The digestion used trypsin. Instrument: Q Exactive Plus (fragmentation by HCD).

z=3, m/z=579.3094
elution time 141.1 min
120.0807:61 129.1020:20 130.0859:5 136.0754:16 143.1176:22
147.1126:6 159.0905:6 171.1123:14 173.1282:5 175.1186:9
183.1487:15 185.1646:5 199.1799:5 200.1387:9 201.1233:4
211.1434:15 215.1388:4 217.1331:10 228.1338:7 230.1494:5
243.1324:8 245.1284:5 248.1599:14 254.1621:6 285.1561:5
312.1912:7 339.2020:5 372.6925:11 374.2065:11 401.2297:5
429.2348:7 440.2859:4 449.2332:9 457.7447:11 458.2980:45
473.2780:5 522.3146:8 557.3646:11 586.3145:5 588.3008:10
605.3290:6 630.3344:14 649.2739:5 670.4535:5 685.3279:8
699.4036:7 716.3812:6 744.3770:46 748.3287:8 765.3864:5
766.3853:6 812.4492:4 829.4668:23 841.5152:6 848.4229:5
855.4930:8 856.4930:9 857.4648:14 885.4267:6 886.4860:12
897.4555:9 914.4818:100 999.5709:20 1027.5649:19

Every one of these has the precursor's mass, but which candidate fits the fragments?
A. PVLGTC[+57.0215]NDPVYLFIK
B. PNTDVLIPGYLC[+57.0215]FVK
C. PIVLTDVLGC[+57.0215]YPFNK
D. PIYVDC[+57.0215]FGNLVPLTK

PIYVDC[+57.0215]FGNLVPLTK, listed as D. b and y ions matched: 1 for A, 2 for B, 2 for C and 11 for D.

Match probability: 0.99
Interpreted peaks:
* 120.0807 = imm F
* 129.1020 = y1-H2O+
* 130.0859 = y1-NH3+
* 136.0754 = imm Y
* 147.1126 = y1+
* 183.1487 = a2+
* 211.1434 = b2+
* 230.1494 = y2-H2O+
* 248.1599 = y2+
* 285.1561 = internal GNL
* 312.1912 = internal PLT
* 374.2065 = b3+
* 440.2859 = y4-H2O+
* 458.2980 = y4+
* 473.2780 = b4+
* 557.3646 = y5+
* 588.3008 = b5+
* 670.4535 = y6+
* 748.3287 = b6+
* 841.5152 = y8+